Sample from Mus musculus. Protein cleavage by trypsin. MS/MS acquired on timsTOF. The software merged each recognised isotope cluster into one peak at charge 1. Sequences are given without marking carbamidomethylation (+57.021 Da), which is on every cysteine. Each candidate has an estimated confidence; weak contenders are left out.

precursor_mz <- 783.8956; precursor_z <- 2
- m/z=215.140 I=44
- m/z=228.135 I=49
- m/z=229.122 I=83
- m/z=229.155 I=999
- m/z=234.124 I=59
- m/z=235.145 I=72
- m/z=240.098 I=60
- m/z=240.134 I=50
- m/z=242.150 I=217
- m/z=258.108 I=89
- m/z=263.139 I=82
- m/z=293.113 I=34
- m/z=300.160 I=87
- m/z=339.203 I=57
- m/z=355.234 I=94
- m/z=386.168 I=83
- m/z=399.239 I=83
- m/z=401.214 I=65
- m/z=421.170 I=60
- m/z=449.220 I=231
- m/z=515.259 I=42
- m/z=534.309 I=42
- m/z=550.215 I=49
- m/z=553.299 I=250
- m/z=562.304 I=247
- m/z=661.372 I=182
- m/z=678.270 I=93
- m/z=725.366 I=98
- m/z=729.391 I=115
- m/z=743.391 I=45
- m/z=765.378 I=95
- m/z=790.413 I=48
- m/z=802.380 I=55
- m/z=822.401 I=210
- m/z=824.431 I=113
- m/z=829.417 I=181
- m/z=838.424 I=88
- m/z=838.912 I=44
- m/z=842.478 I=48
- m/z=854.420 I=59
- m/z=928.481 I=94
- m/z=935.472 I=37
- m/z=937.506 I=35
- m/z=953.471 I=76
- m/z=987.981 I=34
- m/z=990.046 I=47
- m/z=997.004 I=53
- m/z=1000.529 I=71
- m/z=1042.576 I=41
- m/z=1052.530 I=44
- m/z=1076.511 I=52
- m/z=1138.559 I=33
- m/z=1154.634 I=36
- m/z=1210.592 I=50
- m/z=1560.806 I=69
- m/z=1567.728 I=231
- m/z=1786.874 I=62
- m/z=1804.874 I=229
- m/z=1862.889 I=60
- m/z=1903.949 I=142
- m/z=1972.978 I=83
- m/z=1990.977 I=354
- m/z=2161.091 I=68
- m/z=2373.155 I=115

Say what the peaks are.
229.155 -> y2 +PL; 263.139 -> b2 +YV; 449.220 -> b3 +W; 562.304 -> b4 +L; 661.372 -> b5 +V; 824.431 -> b6 +Y; 953.471 -> b7 +E; 1210.592 -> b9 +QE; 339.203 -> y3-H2O; 935.472 -> b7-H2O; 235.145 -> a2; 534.309 -> a4; 386.168 -> internal QEQ; 399.239 -> internal VWL; 421.170 -> internal YEQ; 550.215 -> internal YEQE

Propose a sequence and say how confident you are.
YVWLVYEQEQPL, probability 99%

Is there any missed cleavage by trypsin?
There are none.